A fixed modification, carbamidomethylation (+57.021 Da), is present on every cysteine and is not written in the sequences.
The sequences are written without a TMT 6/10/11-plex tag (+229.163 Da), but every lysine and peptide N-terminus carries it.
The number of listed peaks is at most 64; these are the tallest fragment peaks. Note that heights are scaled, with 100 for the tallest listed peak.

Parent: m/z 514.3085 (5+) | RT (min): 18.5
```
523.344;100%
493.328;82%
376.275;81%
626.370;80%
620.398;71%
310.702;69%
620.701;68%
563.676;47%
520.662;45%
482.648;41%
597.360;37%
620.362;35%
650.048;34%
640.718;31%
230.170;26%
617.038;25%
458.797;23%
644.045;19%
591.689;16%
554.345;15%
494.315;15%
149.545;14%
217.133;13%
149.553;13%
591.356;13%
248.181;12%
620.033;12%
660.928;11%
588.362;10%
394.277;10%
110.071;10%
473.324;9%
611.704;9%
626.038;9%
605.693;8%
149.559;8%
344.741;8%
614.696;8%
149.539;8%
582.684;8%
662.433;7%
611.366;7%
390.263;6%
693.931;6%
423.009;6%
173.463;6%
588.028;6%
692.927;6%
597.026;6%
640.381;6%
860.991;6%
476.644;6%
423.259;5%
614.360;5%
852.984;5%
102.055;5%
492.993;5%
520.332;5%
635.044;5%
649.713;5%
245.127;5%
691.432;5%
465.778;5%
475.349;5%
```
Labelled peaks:
376.275 → y1+ +K
523.344 → y2+ +F
620.398 → y3+ +P
310.702 → y3++
691.432 → y4+ +A
344.741 → b2++ +TK
394.277 → b3++ +V
458.797 → b4++ +E
494.315 → b5++ +A
482.648 → b7+++ +TK
520.662 → b8+++ +N
563.676 → b9+++ +E
597.360 → b10+++ +T
626.370 → b11+++ +S
650.048 → b12+++ +A
217.133 → internal PF-CO
245.127 → internal PF
102.055 → Imm-E
230.170 → whole tag
Peptide call: TKVEATKNETSAPFK
Probability correct: 99%
Runners-up: none found
PTMs: only the fixed ones
Mass error: -3.1 ppm
Explained intensity: 56%
Backbone bonds with an ion: 12 of 14
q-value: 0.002
Taxon: Homo sapiens

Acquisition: Source organism: Homo sapiens. Recorded for this sample: material: sperm from semen; clinical group: normal. Protease used: trypsin. Tandem mass spectra were obtained on Orbitrap Fusion by means of HCD fragmentation.